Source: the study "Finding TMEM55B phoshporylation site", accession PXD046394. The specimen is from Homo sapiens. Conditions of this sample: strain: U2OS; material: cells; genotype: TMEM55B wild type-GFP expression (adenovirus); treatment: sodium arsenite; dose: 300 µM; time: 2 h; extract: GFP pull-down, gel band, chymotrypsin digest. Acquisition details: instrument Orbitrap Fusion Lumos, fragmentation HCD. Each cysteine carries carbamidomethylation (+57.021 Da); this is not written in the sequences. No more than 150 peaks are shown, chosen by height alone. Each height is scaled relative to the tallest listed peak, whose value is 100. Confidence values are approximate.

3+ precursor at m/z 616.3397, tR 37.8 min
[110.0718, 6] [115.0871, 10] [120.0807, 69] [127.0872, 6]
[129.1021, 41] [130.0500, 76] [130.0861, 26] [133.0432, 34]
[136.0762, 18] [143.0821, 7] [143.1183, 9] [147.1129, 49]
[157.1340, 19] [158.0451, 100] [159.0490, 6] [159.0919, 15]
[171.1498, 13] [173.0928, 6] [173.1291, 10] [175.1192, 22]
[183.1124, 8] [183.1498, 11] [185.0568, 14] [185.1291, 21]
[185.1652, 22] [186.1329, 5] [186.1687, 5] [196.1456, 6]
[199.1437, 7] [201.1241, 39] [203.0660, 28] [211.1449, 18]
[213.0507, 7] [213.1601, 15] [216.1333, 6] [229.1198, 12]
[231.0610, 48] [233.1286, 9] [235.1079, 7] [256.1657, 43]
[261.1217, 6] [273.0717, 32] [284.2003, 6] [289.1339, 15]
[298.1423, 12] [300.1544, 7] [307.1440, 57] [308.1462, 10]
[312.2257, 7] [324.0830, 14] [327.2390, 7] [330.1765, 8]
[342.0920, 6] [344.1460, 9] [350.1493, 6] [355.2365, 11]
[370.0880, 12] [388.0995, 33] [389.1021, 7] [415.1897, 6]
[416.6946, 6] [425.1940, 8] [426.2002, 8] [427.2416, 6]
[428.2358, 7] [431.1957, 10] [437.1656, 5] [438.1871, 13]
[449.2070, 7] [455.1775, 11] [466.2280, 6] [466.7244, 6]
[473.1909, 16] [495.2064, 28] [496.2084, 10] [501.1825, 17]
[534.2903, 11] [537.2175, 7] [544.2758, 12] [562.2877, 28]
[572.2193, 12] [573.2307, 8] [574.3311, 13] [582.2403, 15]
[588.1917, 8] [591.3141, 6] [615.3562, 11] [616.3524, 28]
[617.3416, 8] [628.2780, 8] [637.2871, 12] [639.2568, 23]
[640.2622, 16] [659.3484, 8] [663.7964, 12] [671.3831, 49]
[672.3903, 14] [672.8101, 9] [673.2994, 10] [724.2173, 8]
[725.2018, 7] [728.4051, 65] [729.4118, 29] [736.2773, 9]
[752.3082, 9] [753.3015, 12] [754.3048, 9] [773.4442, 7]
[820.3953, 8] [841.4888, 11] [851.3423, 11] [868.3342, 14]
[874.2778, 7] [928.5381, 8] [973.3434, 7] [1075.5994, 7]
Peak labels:
175.1192 → y1 +R
574.3311 → y5
671.3831 → y6 +P
728.4051 → y7 +G
841.4888 → y8 +L
1075.5994 → y10 +FS
261.1217 → b2 +PY
449.2070 → b4 +ST
562.2877 → b5 +L
431.1957 → b4-H2O
544.2758 → b5-H2O
233.1286 → a2
534.2903 → a5
120.0807 → immonium F
136.0762 → immonium Y
672.3903 → y6 13C
729.4118 → y7 13C
Peptide matches: {"PYSTLPIFSLGPSALQR": "99%"}
Calculated monoisotopic mass: 1845.9989 Da; Intensity explained: 20%; Bonds covered: 9 of 16; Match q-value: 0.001; Protein: Protein spire homolog 1 (SPIRE1, Q08AE8); Location: 632-648; Order taken from the database: P1-Y2, S3-T4, P6-I7, F8-S9, S13-Q16